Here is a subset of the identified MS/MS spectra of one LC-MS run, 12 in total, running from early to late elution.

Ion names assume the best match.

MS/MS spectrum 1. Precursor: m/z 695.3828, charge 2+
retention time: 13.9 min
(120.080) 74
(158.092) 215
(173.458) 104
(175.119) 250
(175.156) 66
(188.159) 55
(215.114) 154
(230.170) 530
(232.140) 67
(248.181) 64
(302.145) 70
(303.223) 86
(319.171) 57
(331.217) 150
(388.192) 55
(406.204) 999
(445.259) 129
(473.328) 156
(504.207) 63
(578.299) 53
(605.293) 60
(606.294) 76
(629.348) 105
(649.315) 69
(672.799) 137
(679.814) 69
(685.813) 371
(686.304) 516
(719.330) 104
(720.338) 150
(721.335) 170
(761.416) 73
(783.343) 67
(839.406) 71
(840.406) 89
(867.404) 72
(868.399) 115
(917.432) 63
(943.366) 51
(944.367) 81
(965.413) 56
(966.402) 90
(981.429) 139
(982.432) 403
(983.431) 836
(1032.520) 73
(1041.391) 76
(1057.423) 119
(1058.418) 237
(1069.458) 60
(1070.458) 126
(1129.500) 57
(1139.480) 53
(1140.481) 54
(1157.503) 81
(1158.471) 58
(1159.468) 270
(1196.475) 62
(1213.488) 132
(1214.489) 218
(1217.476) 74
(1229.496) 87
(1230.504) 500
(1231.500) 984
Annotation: 473.328 is y2 | 761.416 is y4 | 629.348 is b4 | 917.432 is b6 | 230.170 is whole tag
Proposed peptide: (tmt)-QGVDC(cam)QPK(tmt)
Assignment confidence: 90%
Not ruled out: none close
Intensity explained: 9%
Cleavages seen: 2 of 7
Neutral mass: 1388.751 Da
Looks chimeric with: (tmt)-TNC(cam)NFDSSGR/2 at m/z 693.82, with 175.119 is y1 | 232.140 is y2 | 319.171 is y3 | 406.204 is y4 | 445.259 is b2 | 605.293 is b3 | 719.330 is b4 | 981.429 is b6

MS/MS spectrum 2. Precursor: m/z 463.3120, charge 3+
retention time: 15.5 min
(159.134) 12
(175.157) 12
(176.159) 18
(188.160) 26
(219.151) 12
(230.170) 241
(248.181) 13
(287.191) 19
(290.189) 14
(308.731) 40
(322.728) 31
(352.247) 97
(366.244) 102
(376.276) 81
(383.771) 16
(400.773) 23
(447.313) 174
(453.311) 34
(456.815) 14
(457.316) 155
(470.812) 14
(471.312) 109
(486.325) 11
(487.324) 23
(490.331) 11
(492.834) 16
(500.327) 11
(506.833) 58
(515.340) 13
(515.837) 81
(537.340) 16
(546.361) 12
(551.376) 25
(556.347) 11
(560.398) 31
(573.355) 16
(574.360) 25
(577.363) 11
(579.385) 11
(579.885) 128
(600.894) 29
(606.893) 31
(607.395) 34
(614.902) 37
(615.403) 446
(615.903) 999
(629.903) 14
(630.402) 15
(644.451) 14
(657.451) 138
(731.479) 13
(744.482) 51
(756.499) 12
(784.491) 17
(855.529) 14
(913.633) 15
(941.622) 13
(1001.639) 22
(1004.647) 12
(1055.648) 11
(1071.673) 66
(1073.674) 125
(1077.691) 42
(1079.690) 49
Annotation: 376.276 is y1 | 447.313 is y2 | 560.398 is y3 | 657.451 is y4 | 744.482 is y5 | 551.376 is y6^2 | 287.191 is b1 | 644.451 is b2 | 322.728 is b2^2 | 731.479 is b3 | 366.244 is b3^2 | 941.622 is b5 | 471.312 is b5^2 | 506.833 is b6^2 | 230.170 is whole tag
Proposed peptide: (tmt)-GK(tmt)SPIAK(tmt)
Assignment confidence: 99%
Not ruled out: none close
Intensity explained: 28%
Cleavages seen: 6 of 6
Neutral mass: 1386.914 Da

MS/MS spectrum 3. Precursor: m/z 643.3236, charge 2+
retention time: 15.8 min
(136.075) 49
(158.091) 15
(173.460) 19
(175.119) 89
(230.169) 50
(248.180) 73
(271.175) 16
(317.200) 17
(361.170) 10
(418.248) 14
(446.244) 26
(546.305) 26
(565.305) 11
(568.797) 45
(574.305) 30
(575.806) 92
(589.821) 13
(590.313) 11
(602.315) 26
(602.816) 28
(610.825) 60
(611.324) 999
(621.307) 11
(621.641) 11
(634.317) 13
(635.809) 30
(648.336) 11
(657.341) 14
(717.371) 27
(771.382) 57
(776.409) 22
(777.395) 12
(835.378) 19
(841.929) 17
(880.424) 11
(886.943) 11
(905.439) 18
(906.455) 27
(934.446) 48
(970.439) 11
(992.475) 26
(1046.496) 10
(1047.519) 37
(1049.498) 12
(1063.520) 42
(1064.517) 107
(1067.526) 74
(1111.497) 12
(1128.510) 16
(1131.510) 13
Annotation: 175.119 is y1 | 565.305 is y4 | 317.200 is b1 | 446.244 is b2 | 574.305 is b3 | 835.378 is b5 | 158.091 is y1-NH3 | 271.175 is y2-NH3 | 905.439 is y7-CH4SO | 657.341 is b4-CH4SO | 771.382 is b5-CH4SO | 934.446 is b6-CH4SO | 418.248 is a2 | 546.305 is a3 | 611.324 is parent-CH4SO^2 | 634.317 is parent-H2O^2 | 136.075 is Imm-Y | 230.169 is whole tag
Proposed peptide: (tmt)-SEQM(ox)NYLR
Assignment confidence: 90%
Not ruled out: none close
Intensity explained: 62%
Cleavages seen: 6 of 7
Neutral mass: 1284.633 Da

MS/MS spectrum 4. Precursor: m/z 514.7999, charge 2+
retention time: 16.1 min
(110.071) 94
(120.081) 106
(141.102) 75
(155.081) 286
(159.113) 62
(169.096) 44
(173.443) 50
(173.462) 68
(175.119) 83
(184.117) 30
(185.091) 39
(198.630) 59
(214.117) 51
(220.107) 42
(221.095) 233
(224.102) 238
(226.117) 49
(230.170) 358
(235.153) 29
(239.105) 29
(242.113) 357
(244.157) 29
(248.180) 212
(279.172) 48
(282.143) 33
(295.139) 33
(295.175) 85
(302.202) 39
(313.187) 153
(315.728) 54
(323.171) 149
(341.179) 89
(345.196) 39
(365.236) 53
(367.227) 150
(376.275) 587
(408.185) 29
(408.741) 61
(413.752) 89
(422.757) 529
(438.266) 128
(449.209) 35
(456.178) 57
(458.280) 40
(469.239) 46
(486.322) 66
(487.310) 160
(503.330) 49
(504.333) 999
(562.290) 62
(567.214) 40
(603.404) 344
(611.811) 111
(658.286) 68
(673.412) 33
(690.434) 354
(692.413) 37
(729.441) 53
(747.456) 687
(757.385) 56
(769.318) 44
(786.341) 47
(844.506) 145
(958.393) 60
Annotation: 376.275 is y1 | 504.333 is y2 | 603.404 is y3 | 690.434 is y4 | 747.456 is y5 | 844.506 is y6 | 422.757 is y6^2 | 458.280 is y7^2 | 185.091 is b2 | 282.143 is b3 | 486.322 is y2-H2O | 487.310 is y2-NH3 | 673.412 is y4-NH3 | 729.441 is y5-H2O | 413.752 is y6-H2O^2 | 408.185 is b5-H2O | 141.102 is AP-CO internal | 155.081 is PG internal | 169.096 is AP internal | 224.102 is PGS-H2O internal | 226.117 is APG internal | 242.113 is PGS internal | 341.179 is PGSV internal | 469.239 is PGSVQ internal | 230.170 is whole tag
Proposed peptide: (ac)-AAPGSVQK(tmt)
Assignment confidence: 99%
Not ruled out: none close
Intensity explained: 67%
Cleavages seen: 7 of 7
Neutral mass: 1027.585 Da

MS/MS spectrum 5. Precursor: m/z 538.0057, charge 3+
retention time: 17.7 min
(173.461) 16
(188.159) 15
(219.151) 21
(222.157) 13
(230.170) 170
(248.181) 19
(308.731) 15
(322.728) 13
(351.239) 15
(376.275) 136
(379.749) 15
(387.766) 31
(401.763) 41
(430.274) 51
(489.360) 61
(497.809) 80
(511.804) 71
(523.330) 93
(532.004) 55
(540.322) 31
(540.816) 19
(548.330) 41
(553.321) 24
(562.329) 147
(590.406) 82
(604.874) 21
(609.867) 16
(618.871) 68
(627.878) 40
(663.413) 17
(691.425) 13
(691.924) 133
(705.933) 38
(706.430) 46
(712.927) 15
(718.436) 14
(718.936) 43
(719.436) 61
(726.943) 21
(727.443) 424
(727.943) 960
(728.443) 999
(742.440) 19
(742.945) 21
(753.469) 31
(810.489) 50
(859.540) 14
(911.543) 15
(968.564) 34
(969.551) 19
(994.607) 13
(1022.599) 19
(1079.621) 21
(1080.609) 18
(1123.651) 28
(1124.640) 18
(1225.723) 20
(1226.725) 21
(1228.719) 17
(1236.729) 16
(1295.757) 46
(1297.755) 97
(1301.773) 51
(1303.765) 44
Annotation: 376.275 is y1 | 489.360 is y2 | 590.406 is y3 | 753.469 is y4 | 810.489 is y5 | 911.543 is y6 | 968.564 is y7 | 663.413 is y8^2 | 322.728 is b2^2 | 351.239 is b3^2 | 401.763 is b4^2 | 859.540 is b5 | 430.274 is b5^2 | 1022.599 is b6 | 511.804 is b6^2 | 1123.651 is b7 | 562.329 is b7^2 | 1236.729 is b8 | 618.871 is b8^2 | 553.321 is b7-H2O^2 | 609.867 is b8-H2O^2 | 994.607 is a6 | 532.004 is parent-H2O^3 | 230.170 is whole tag
Proposed peptide: (tmt)-GK(tmt)GTGYTIK(tmt)
Assignment confidence: 99%
Not ruled out: none close
Intensity explained: 25%
Cleavages seen: 8 of 8
Neutral mass: 1610.995 Da

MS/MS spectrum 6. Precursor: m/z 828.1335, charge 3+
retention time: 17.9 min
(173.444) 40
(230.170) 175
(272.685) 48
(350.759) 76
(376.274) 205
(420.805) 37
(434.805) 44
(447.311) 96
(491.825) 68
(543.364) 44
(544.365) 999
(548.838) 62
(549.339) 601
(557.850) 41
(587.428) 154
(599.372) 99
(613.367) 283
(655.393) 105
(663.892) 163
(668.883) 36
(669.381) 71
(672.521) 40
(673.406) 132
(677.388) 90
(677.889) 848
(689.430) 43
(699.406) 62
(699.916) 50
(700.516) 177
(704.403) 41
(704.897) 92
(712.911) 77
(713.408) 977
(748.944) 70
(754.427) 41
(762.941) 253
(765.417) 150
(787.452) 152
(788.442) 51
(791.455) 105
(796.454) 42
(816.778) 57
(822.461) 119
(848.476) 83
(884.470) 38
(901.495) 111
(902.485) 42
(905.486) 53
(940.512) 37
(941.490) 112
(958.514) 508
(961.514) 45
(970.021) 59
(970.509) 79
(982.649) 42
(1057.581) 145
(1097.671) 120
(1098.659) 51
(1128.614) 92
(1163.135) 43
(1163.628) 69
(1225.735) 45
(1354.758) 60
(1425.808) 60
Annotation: 376.274 is y1 | 447.311 is y2 | 544.365 is y3 | 272.685 is y3^2 | 673.406 is y4 | 787.452 is y5 | 901.495 is y6 | 958.514 is y7 | 1057.581 is y8 | 1128.614 is y9 | 587.428 is b1 | 700.516 is b2 | 350.759 is b2^2 | 434.805 is b4^2 | 982.649 is b5 | 491.825 is b5^2 | 1097.671 is b6 | 549.339 is b6^2 | 1225.735 is b7 | 613.367 is b7^2 | 1354.758 is b8 | 677.889 is b8^2 | 1425.808 is b9 | 713.408 is b9^2 | 762.941 is b10^2 | 791.455 is b11^2 | 848.476 is b12^2 | 905.486 is b13^2 | 970.021 is b14^2 | 655.393 is y4-H2O | 884.470 is y6-NH3 | 940.512 is y7-H2O | 941.490 is y7-NH3 | 668.883 is b8-H2O^2 | 669.381 is b8-NH3^2 | 704.403 is b9-H2O^2 | 704.897 is b9-NH3^2 | 754.427 is b10-NH3^2 | 961.514 is b14-NH3^2 | 672.521 is a2 | 822.461 is parent-NH3^3 | 230.170 is whole tag
Proposed peptide: (tmt)-K(tmt)LPANDQEAVGNNEPAK(tmt)
Assignment confidence: 99%
Not ruled out: none close
Intensity explained: 84%
Cleavages seen: 15 of 16
Neutral mass: 2481.379 Da

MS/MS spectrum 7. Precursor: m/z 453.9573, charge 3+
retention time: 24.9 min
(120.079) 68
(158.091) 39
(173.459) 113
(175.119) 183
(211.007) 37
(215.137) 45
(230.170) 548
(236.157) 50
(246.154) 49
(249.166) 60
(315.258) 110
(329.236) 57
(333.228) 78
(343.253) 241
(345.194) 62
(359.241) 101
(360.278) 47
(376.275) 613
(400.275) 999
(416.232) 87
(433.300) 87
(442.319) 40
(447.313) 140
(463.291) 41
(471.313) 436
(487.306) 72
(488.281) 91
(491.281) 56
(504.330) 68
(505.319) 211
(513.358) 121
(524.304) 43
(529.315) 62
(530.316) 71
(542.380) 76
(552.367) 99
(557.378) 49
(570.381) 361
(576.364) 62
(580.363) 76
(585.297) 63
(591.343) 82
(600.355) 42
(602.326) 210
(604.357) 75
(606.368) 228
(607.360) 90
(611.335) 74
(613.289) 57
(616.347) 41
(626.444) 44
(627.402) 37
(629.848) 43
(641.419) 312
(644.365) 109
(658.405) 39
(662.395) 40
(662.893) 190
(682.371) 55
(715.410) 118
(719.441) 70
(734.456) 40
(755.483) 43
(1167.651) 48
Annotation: 376.275 is y1 | 505.319 is y2 | 606.368 is y3 | 719.441 is y4 | 343.253 is b1 | 471.313 is b2 | 570.381 is b3 | 641.419 is b4 | 487.306 is y2-H2O | 552.367 is b3-H2O | 315.258 is a1 | 542.380 is a3 | 230.170 is whole tag
Proposed peptide: (tmt)-IQVALTEK(tmt)
Assignment confidence: 99%
Not ruled out: none close
Intensity explained: 42%
Cleavages seen: 7 of 7
Neutral mass: 1358.850 Da

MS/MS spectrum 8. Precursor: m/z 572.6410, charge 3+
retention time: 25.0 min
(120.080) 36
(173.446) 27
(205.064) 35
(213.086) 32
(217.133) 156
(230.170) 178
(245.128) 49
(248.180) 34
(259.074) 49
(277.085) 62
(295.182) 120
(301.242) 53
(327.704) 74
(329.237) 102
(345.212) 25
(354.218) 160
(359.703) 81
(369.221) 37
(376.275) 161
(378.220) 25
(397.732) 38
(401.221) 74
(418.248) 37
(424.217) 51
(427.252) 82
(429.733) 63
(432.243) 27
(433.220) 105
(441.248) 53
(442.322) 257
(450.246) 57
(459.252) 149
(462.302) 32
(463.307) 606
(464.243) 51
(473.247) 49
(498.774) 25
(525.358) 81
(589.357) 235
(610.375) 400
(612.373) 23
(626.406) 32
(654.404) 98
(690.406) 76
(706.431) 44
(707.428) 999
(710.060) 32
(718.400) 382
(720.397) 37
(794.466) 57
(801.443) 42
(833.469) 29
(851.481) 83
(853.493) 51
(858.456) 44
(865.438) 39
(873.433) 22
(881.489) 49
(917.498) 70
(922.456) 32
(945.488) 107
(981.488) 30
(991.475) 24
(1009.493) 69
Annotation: 376.275 is y1 | 463.307 is y2 | 610.375 is y3 | 707.428 is y4 | 354.218 is y4^2 | 794.466 is y5 | 397.732 is y5^2 | 851.481 is y6 | 329.237 is b1 | 442.322 is b2 | 589.357 is b3 | 718.400 is b4 | 865.438 is b5 | 922.456 is b6 | 1009.493 is b7 | 690.406 is y4-NH3 | 345.212 is y4-H2O^2 | 833.469 is y6-H2O | 981.488 is y7-NH3 | 525.358 is b3-CH4SO | 654.404 is b4-CH4SO | 945.488 is b7-CH4SO | 991.475 is b7-H2O | 301.242 is a1 | 858.456 is parent^2 | 205.064 is M(ox)G internal | 217.133 is PF-CO internal | 245.128 is PF internal | 259.074 is M(ox)E-H2O internal | 277.085 is M(ox)E internal | 120.080 is Imm-F | 230.170 is whole tag
Proposed peptide: (tmt)-VLM(ox)EM(ox)GSPFSK(tmt)
Assignment confidence: 99%
Not ruled out: none close
Intensity explained: 74%
Cleavages seen: 10 of 10
Organism: Arabidopsis thaliana
Neutral mass: 1714.901 Da

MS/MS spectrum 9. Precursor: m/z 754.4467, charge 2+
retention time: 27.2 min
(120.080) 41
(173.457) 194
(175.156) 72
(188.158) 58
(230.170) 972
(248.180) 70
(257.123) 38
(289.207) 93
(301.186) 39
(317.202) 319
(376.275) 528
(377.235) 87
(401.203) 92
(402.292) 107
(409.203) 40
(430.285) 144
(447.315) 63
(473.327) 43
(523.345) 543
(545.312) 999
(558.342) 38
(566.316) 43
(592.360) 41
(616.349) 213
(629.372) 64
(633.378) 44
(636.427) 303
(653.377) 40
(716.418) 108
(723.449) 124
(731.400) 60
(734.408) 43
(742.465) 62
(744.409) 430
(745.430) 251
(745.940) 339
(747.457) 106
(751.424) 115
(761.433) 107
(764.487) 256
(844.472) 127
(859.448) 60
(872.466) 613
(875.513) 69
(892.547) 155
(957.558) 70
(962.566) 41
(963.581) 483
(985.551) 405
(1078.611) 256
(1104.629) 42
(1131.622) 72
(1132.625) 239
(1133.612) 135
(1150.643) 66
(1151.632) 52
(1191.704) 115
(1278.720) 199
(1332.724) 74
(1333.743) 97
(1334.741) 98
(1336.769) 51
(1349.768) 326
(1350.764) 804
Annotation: 376.275 is y1 | 523.345 is y2 | 636.427 is y3 | 764.487 is y4 | 892.547 is y5 | 963.581 is y6 | 1078.611 is y7 | 317.202 is b1 | 430.285 is b2 | 545.312 is b3 | 616.349 is b4 | 744.409 is b5 | 872.466 is b6 | 985.551 is b7 | 1132.625 is b8 | 747.457 is y4-NH3 | 875.513 is y5-NH3 | 289.207 is a1 | 402.292 is a2 | 716.418 is a5 | 844.472 is a6 | 957.558 is a7 | 1104.629 is a8 | 745.940 is parent-NH3^2 | 257.123 is QQ internal | 120.080 is Imm-F | 230.170 is whole tag
Proposed peptide: (tmt)-SLDAQQIFK(tmt)
Assignment confidence: 99%
Not ruled out: none close
Intensity explained: 67%
Cleavages seen: 8 of 8
Organism: Arabidopsis thaliana
Neutral mass: 1506.879 Da

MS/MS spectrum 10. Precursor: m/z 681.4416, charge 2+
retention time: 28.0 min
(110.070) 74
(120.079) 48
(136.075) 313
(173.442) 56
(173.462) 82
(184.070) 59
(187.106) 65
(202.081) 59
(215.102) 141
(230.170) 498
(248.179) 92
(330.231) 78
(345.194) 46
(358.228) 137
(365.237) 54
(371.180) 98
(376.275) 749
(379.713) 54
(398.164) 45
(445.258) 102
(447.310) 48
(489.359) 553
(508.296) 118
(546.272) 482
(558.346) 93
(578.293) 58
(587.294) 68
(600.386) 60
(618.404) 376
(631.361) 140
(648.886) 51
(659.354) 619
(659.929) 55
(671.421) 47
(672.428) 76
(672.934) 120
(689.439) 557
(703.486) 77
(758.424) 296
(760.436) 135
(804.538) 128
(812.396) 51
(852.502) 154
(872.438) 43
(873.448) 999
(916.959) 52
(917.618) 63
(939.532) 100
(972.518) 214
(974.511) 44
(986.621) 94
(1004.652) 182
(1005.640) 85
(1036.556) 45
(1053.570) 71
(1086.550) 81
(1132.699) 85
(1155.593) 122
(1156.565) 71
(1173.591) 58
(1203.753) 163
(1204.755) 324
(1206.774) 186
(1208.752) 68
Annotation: 376.275 is y1 | 489.359 is y2 | 703.486 is y4 | 804.538 is y5 | 917.618 is y6 | 1004.652 is y7 | 358.228 is b1 | 445.258 is b2 | 558.346 is b3 | 760.436 is b5 | 986.621 is b7 | 330.231 is a1 | 672.428 is parent-H2O^2 | 672.934 is parent-NH3^2 | 230.170 is whole tag
Proposed peptide: (tmt)-QSLTTLLK(tmt)
Assignment confidence: 99%
Not ruled out: none close
Intensity explained: 30%
Cleavages seen: 7 of 7
Neutral mass: 1360.869 Da

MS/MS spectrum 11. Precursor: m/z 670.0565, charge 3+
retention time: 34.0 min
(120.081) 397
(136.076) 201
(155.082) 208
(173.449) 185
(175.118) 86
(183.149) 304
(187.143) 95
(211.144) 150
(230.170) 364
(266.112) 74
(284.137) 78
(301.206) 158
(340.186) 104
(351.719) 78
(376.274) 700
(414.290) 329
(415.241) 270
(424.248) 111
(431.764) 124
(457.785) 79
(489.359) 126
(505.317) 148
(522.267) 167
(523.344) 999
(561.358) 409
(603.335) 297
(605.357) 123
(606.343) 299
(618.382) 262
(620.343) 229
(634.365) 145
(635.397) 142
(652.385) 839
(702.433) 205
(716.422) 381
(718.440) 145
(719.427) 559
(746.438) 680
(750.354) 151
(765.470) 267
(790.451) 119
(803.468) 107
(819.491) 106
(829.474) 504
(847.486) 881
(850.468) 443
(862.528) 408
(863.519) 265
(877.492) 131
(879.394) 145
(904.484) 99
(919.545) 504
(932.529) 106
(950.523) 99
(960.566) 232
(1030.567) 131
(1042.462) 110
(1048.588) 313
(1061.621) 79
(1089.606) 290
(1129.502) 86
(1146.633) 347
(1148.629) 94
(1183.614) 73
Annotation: 376.274 is y1 | 523.344 is y2 | 652.385 is y3 | 765.470 is y4 | 862.528 is y5 | 431.764 is y5^2 | 919.545 is y6 | 1048.588 is y7 | 301.206 is b1 | 414.290 is b2 | 561.358 is b3 | 618.382 is b4 | 746.438 is b5 | 847.486 is b6 | 960.566 is b7 | 1089.606 is b8 | 1146.633 is b9 | 1030.567 is y7-H2O | 829.474 is b6-H2O | 718.440 is a5 | 819.491 is a6 | 1061.621 is a8 | 155.082 is GP internal | 183.149 is PL-CO internal | 211.144 is PL internal | 340.186 is PLE internal | 120.081 is Imm-F | 230.170 is whole tag
Proposed peptide: (tmt)-ALFGQTIEGPLEFK(tmt)
Assignment confidence: 99%
Not ruled out: none close
Intensity explained: 63%
Cleavages seen: 13 of 13
Neutral mass: 2007.148 Da

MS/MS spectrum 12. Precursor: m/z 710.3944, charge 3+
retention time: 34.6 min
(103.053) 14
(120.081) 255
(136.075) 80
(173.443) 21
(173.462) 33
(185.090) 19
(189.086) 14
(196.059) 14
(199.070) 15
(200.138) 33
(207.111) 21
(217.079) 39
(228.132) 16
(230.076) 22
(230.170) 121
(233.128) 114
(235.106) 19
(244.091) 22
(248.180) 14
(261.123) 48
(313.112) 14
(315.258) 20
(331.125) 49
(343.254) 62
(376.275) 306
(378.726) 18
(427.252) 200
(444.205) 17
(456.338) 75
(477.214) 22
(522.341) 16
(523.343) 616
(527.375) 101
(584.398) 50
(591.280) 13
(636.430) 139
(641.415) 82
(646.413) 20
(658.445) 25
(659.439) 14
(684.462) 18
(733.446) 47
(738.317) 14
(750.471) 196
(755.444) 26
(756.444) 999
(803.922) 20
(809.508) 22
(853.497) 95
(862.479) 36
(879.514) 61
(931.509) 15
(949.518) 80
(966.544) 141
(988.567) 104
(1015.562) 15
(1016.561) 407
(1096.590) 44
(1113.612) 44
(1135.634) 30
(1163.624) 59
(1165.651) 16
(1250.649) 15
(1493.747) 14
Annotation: 376.275 is y1 | 523.343 is y2 | 636.430 is y3 | 750.471 is y4 | 879.514 is y5 | 966.544 is y6 | 1113.612 is y7 | 343.254 is b1 | 456.338 is b2 | 527.375 is b3 | 584.398 is b4 | 641.415 is b5 | 756.444 is b6 | 853.497 is b7 | 1016.561 is b8 | 1163.624 is b9 | 1250.649 is b10 | 1493.747 is b12 | 733.446 is y4-NH3 | 862.479 is y5-NH3 | 949.518 is y6-NH3 | 1096.590 is y7-NH3 | 315.258 is a1 | 988.567 is a8 | 1135.634 is a9 | 200.138 is NL-CO internal | 207.111 is FS-CO internal | 228.132 is NL internal | 230.076 is GGD internal | 233.128 is PY-CO internal | 235.106 is FS internal | 244.091 is EN internal | 261.123 is PY internal | 313.112 is SEN-H2O internal | 331.125 is SEN internal | 444.205 is SENL internal | 120.081 is Imm-F | 136.075 is Imm-Y | 230.170 is whole tag
Proposed peptide: (tmt)-LLAGGDPYFSENLFK(tmt)
Assignment confidence: 99%
Not ruled out: none close
Intensity explained: 88%
Cleavages seen: 14 of 14
Neutral mass: 2128.161 Da

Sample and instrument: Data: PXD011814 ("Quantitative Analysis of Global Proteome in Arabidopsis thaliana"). Sampled organism(s): Arabidopsis thaliana. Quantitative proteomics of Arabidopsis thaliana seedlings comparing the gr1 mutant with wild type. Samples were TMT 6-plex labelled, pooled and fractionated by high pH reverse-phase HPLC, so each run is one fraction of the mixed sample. Experimental condition: material: seedling. Protease for the digest: trypsin. For these measurements the instrument was Q Exactive and fragmentation was done by HCD.